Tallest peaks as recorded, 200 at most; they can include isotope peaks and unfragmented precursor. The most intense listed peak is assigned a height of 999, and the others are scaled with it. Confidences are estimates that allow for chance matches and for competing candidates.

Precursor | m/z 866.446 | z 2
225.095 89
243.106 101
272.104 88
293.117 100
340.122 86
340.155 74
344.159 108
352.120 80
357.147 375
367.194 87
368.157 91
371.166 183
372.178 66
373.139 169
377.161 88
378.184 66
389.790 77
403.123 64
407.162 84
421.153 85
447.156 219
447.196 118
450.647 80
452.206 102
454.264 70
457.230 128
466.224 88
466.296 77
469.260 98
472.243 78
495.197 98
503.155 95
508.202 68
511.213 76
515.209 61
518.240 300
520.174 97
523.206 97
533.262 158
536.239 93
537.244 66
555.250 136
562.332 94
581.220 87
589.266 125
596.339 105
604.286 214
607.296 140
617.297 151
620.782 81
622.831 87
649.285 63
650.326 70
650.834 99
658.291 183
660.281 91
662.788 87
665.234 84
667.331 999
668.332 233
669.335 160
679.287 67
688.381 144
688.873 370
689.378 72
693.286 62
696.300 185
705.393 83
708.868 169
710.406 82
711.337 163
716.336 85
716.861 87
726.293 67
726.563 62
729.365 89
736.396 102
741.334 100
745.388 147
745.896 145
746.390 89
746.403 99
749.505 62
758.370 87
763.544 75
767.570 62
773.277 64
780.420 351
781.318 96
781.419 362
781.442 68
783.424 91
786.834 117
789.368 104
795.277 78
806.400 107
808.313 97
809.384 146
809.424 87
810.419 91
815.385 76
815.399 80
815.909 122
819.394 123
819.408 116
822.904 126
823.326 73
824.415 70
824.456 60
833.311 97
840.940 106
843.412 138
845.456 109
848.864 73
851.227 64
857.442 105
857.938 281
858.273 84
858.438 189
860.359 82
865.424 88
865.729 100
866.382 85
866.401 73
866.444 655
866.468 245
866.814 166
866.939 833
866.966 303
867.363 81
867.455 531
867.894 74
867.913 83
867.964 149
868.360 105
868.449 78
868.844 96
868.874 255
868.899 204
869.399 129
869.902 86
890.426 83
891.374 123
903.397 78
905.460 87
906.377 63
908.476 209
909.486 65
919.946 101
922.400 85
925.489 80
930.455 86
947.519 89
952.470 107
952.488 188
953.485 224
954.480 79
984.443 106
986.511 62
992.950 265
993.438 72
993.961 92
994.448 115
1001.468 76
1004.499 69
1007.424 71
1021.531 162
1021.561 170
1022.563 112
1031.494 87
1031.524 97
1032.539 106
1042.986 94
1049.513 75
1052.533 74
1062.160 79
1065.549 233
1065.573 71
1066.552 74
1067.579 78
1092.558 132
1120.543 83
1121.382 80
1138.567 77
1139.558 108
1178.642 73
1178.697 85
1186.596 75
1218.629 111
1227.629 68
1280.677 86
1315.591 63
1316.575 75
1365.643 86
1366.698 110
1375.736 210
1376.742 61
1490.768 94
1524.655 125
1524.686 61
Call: NQNPGSLLQLPHTEAL
Confidence: strong
Modified residues: none | Chemical formula: C75H122N22O25 | Explained intensity: 30% | Cleavages seen: 9 of 15 | Neutral mass: 1730.877 Da | Order not shown by the fragments: P4-G5, S6-L7, P11-H12, T13-L16
Peak annotations: 225.095 [b2-H2O], 243.106 [b2], 340.122 [b3-NH3], 357.147 [b3], 511.213 [b5], 536.239 [int. PHTEA], 537.244 [int. PHTEA 13C], 581.220 [b6-NH3], 596.339 [int. PGSLLQ], 650.326 [b12 2+], 667.331 [y6], 668.332 [y6 13C], 669.335 [y6 13C2], 688.381 [y13 2+], 711.337 [b7], 736.396 [y14-H2O 2+], 745.388 [y14 2+], 745.896 [y14 2+ 13C], 746.403 [y14 2+ 13C2], 780.420 [y7], 806.400 [b8-H2O], 809.424 [y15 2+], 824.415 [b8], 857.442 [precursor-H2O 2+], 857.938 [precursor-NH3 2+], 858.438 [precursor-NH3 2+ 13C], 866.444 [precursor 2+], 866.939 [precursor 2+ 13C], 908.476 [y8], 909.486 [y8 13C], 952.488 [b9], 953.485 [b9 13C], 1021.561 [y9], 1022.563 [y9 13C], 1065.549 [b10], 1066.552 [b10 13C], 1375.736 [y13], 1376.742 [y13 13C]

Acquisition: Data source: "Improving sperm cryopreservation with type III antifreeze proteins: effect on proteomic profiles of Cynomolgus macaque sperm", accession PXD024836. Conditions of this sample: organism: Macaca fascicularis; material: sperm. The digestion used trypsin. Data were collected on timsTOF Pro.